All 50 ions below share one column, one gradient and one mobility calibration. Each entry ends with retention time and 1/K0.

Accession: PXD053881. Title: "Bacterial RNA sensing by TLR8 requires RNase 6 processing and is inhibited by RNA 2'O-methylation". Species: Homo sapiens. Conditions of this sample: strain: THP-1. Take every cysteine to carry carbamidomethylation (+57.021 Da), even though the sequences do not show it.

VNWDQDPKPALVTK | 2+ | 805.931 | 40.0 min | 1.060
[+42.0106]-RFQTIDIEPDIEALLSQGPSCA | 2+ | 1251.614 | 94.6 min | 1.306
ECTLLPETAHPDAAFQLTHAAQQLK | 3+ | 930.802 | 70.4 min | 1.019
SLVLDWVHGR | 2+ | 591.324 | 60.4 min | 0.891
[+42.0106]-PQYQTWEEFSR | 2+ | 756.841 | 59.7 min | 0.987
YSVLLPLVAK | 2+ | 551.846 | 73.6 min | 0.855
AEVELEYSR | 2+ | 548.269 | 28.2 min | 0.881
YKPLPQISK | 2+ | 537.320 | 19.3 min | 0.852
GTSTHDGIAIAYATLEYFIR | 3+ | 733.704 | 92.1 min | 0.898
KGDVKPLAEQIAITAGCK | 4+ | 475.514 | 43.2 min | 0.789
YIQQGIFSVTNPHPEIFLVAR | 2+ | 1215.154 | 82.6 min | 1.326
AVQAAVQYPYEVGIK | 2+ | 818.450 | 58.0 min | 1.091
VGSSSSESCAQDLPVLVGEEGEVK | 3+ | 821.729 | 65.5 min | 1.028
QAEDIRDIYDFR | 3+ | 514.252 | 55.7 min | 0.796
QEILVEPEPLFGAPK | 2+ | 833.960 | 75.5 min | 1.039
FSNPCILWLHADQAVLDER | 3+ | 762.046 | 80.2 min | 0.937
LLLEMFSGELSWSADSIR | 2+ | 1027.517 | 91.6 min | 1.196
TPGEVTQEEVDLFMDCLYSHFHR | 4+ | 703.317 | 90.2 min | 0.885
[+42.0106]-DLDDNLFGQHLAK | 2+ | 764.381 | 65.2 min | 1.070
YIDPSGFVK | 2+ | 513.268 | 49.0 min | 0.812
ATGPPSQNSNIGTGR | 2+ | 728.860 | 10.9 min | 0.971
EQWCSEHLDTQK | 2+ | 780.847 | 19.5 min | 1.015
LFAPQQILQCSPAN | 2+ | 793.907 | 77.6 min | 1.021
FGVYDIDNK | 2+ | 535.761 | 43.3 min | 0.840
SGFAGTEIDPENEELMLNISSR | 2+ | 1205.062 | 80.6 min | 1.274
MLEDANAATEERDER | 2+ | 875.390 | 17.1 min | 1.122
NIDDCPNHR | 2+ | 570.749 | 5.8 min | 0.871
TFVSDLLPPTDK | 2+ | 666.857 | 70.0 min | 0.940
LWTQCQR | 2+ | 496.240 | 13.5 min | 0.816
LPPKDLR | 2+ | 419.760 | 17.8 min | 0.792
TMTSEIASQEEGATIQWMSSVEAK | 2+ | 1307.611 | 82.7 min | 1.320
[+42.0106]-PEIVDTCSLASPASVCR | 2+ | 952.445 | 63.6 min | 1.095
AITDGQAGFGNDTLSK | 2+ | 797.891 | 40.3 min | 1.035
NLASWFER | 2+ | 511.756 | 65.2 min | 0.823
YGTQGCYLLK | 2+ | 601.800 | 35.4 min | 0.903
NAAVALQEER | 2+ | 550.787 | 16.0 min | 0.869
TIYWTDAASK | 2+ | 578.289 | 36.3 min | 0.881
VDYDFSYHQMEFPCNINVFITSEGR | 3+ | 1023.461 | 86.2 min | 1.005
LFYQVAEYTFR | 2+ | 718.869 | 73.3 min | 1.007
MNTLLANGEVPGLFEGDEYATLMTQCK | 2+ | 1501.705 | 88.0 min | 1.434
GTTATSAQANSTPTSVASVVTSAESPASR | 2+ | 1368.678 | 58.5 min | 1.350
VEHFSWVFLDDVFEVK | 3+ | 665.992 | 89.8 min | 0.874
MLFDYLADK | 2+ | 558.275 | 71.9 min | 0.879
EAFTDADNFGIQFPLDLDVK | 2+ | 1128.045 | 90.4 min | 1.230
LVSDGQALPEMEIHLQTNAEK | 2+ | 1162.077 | 65.0 min | 1.258
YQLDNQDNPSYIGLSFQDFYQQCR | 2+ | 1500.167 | 85.2 min | 1.412
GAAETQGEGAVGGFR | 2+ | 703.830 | 24.1 min | 0.948
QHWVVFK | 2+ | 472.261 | 32.5 min | 0.819
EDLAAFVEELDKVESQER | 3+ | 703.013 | 86.0 min | 0.901
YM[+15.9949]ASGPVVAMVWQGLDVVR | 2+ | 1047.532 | 89.6 min | 1.194